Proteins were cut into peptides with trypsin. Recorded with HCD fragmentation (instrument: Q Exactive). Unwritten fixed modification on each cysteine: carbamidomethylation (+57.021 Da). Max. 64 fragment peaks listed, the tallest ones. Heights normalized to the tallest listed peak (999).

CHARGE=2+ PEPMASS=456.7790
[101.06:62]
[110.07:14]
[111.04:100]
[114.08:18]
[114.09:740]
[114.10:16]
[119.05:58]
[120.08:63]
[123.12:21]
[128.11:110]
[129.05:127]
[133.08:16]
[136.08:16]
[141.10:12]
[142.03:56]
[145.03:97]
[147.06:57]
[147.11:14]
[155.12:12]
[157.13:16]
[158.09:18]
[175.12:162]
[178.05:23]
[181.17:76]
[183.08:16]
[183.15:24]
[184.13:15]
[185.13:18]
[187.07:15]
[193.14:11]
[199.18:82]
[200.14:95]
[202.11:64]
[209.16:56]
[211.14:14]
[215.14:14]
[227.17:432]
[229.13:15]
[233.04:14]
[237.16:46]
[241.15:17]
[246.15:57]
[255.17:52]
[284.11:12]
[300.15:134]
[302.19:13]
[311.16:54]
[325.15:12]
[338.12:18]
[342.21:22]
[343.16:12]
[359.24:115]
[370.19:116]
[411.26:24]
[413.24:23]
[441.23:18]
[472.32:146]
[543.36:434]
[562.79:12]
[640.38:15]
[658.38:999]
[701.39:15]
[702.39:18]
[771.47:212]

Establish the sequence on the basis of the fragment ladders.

Precursor: m/z 456.7790; charge: 2+; neutral mass: 911.543 Da.

y-ion series, C-terminus onward, starting at 19.018 (water plus a proton):
y1 175.12: +156.10 = R
y2 246.15: +71.03 = A
y3 359.24: +113.09 = L/I
y4 472.32: +113.08 = L/I
y5 543.36: +71.04 = A
y6 658.38: +115.02 = D
y7 771.47: +113.09 = L/I
Beyond the last y ion, up to the whole peptide (MH+): 141.08 = V with the terminal +42.01

b ions read from the N-terminal end; the starting point is a proton (1.007):
b? 255.17: +254.16 = a gap, not read here
b? 370.19: +115.02 = D
b? 441.23: +71.04 = A

Peptide: (+42.01)-VLDALIAR | calculated mass: 911.544 Da. The masses do not tell L from I, so that choice is not read from the ladders.

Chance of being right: 0.85
Ion assignments: y6 = 658.38, a1 = 114.09, y5 = 543.36, a2 = 227.17, y7 = 771.47, y1 = 175.12, y4 = 472.32, int LDA = 300.15, b3 = 370.19, y3 = 359.24, y2 = 246.15, b2 = 255.17, b2-H2O = 237.16, a4 = 413.24, y3-NH3 = 342.21, b4 = 441.23, y1-NH3 = 158.09, int AL = 185.13, int AL-CO = 157.13, y2-NH3 = 229.13, y6-H2O = 640.38, int DA = 187.07